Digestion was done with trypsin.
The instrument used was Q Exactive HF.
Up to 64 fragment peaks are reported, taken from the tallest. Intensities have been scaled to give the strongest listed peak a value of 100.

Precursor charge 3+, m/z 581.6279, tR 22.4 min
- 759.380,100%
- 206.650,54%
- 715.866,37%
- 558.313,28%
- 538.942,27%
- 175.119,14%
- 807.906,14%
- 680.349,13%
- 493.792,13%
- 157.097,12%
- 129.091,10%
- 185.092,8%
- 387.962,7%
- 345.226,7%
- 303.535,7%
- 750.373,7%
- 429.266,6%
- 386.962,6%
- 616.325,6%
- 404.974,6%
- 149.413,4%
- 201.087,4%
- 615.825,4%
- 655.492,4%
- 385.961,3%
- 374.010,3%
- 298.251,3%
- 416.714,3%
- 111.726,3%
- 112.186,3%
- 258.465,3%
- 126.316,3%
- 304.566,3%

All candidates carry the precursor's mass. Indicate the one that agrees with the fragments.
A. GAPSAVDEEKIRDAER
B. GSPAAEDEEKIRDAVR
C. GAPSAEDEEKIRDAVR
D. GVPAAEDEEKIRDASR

Choice C, GAPSAEDEEKIRDAVR.

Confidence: 0.99
Labelled peaks:
157.097,int PS-CO
175.119,y1
185.092,int PS
201.087,int AE
345.226,y3
429.266,y7++
493.792,y8++
538.942,y14+++
558.313,y9++
615.825,y10++
616.325,y10++ M+1
680.349,y11++
715.866,y12++
750.373,y13-H2O++
759.380,y13++
807.906,y14++